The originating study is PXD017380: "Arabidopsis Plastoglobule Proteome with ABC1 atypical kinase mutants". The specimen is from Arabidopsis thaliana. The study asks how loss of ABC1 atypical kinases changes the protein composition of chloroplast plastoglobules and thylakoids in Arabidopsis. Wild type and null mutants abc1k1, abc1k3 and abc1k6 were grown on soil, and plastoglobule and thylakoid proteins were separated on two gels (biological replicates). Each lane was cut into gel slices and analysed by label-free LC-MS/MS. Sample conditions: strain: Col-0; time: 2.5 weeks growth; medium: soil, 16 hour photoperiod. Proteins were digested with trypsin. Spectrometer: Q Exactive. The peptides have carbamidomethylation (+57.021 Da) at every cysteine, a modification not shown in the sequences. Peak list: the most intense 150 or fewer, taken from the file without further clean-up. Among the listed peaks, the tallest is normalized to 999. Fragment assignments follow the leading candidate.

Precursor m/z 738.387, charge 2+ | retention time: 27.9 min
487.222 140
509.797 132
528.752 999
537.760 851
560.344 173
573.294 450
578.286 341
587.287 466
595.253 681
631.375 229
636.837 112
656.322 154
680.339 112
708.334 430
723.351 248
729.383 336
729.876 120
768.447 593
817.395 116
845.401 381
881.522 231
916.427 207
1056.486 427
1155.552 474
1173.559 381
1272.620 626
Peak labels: y6 560.344, y7 +A 631.375, y8 +H 768.447, y9 +I 881.522, y10^2 +H 509.797, b6 595.253, b7 +I 708.334, b8 +H 845.401, b9 +A 916.427, b10^2 +G 487.222, b11^2 +T 537.760, b12 +V 1173.559, b12^2 587.287, b13 +V 1272.620, b11-H2O 1056.486, b11-H2O^2 528.752, b12-H2O 1155.552, b12-H2O^2 578.286, b14-H2O^2 656.322, a7 680.339, a8 817.395, prec-H2O^2 729.383, prec-NH3^2 729.876
Match: (+27.99)-LSGGDHIHAGTVVGK (0.70); or LS(+27.99)GGDHIHAGTVVGK (0.20)
Same sequence; the site is what is uncertain.
Organism: Arabidopsis thaliana